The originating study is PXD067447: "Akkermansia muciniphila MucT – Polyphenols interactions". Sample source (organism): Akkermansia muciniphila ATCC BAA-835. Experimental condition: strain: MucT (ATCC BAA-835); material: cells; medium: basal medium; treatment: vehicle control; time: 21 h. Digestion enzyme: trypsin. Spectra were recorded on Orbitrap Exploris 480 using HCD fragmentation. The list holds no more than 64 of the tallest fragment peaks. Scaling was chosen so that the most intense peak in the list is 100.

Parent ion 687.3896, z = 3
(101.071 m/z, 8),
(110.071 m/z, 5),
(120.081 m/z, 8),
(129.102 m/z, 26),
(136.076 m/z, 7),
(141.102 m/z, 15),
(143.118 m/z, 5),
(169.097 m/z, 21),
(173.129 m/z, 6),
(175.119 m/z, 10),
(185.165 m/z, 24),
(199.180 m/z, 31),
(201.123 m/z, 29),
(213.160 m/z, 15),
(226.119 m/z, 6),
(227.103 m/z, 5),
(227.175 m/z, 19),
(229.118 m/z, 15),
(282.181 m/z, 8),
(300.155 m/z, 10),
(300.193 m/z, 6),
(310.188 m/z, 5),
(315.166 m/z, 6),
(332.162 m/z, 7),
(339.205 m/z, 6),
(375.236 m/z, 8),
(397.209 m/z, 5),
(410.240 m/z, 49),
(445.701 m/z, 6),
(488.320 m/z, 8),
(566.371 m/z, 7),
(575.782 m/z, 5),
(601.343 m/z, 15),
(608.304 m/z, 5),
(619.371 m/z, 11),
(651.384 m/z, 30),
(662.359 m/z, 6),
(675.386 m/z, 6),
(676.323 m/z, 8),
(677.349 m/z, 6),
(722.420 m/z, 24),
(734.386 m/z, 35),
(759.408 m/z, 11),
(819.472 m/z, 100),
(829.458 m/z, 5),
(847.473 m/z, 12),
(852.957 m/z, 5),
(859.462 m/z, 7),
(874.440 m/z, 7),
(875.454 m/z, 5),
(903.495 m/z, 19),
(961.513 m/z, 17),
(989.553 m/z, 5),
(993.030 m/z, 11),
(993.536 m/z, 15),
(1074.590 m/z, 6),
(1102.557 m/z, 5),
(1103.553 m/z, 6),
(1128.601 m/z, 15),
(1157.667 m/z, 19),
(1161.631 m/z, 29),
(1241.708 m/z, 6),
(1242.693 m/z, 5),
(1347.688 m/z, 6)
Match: DIAYNVKVPAGIPAYILSR - 0.99
Formula: C96H154N24O26
Precursor error: +0.2 ppm
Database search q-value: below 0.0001
Protein match: RND efflux system, outer membrane lipoprotein, NodT family (Amuc_2043, B2UP82)
Protein's organism: Akkermansia muciniphila
Matched peaks:
(101.071 m/z, 8) ?,
(110.071 m/z, 5) ?,
(120.081 m/z, 8) ?,
(129.102 m/z, 26) ?,
(136.076 m/z, 7) immonium Y,
(141.102 m/z, 15) internal-PA-CO,
(143.118 m/z, 5) ?,
(169.097 m/z, 21) internal-PA,
(173.129 m/z, 6) ?,
(175.119 m/z, 10) y1,
(185.165 m/z, 24) ?,
(199.180 m/z, 31) internal-IL-CO,
(201.123 m/z, 29) a2,
(213.160 m/z, 15) ?,
(226.119 m/z, 6) internal-PAG,
(227.103 m/z, 5) ?,
(227.175 m/z, 19) internal-IL,
(229.118 m/z, 15) b2,
(282.181 m/z, 8) internal-IPA,
(300.155 m/z, 10) b3,
(300.193 m/z, 6) ?,
(310.188 m/z, 5) ?,
(315.166 m/z, 6) ?,
(332.162 m/z, 7) internal-PAY,
(339.205 m/z, 6) internal-PAGI,
(375.236 m/z, 8) y3,
(397.209 m/z, 5) ?,
(410.240 m/z, 49) y7 2+,
(445.701 m/z, 6) ?,
(488.320 m/z, 8) y4,
(566.371 m/z, 7) ?,
(575.782 m/z, 5) ?,
(601.343 m/z, 15) ?,
(608.304 m/z, 5) ?,
(619.371 m/z, 11) ?,
(651.384 m/z, 30) y5,
(662.359 m/z, 6) ?,
(675.386 m/z, 6) ?,
(676.323 m/z, 8) b6,
(677.349 m/z, 6) ?,
(722.420 m/z, 24) y6,
(734.386 m/z, 35) ?,
(759.408 m/z, 11) ?,
(819.472 m/z, 100) y7,
(829.458 m/z, 5) ?,
(847.473 m/z, 12) ?,
(852.957 m/z, 5) ?,
(859.462 m/z, 7) ?,
(874.440 m/z, 7) ?,
(875.454 m/z, 5) ?,
(903.495 m/z, 19) b8,
(961.513 m/z, 17) ?,
(989.553 m/z, 5) ?,
(993.030 m/z, 11) ?,
(993.536 m/z, 15) ?,
(1074.590 m/z, 6) ?,
(1102.557 m/z, 5) ?,
(1103.553 m/z, 6) ?,
(1128.601 m/z, 15) b11,
(1157.667 m/z, 19) y11,
(1161.631 m/z, 29) ?,
(1241.708 m/z, 6) ?,
(1242.693 m/z, 5) ?,
(1347.688 m/z, 6) ?
Probable co-eluting peptide: IVSLNIGSMLAGAK (2+), giving 213.16 -> b2, 300.19 -> b3, 734.39 -> y8, 847.47 -> y9, 961.51 -> y10, 1074.59 -> y11, 1161.63 -> y12